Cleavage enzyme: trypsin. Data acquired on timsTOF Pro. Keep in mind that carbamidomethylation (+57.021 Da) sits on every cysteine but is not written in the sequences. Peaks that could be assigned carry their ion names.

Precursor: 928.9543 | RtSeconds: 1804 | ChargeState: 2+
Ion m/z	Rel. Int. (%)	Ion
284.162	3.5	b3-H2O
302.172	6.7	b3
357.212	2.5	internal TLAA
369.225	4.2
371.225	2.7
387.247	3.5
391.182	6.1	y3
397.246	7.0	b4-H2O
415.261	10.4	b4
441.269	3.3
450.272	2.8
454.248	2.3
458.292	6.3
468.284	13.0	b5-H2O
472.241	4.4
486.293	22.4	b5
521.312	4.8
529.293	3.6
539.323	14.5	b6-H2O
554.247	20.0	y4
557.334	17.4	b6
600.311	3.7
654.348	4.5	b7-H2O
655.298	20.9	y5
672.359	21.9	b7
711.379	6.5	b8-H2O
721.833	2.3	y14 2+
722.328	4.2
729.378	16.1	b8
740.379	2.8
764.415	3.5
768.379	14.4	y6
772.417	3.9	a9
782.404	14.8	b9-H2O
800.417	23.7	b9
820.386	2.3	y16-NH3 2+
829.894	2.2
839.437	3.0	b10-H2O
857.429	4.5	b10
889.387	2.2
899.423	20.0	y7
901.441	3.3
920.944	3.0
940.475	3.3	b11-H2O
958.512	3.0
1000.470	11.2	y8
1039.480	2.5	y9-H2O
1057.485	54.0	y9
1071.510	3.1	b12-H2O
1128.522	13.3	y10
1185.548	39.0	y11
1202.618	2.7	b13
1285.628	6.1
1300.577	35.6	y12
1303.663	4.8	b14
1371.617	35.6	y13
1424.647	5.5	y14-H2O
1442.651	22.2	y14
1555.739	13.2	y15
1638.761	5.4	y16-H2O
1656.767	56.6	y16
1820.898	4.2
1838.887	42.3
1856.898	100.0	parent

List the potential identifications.
TVTLAADGAGTMLTYEDK
Confidence in the match: 0.99

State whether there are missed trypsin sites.
None were missed.

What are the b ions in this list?
b3, b4, b5, b6, b7, b8, b9, b10, b13 and b14.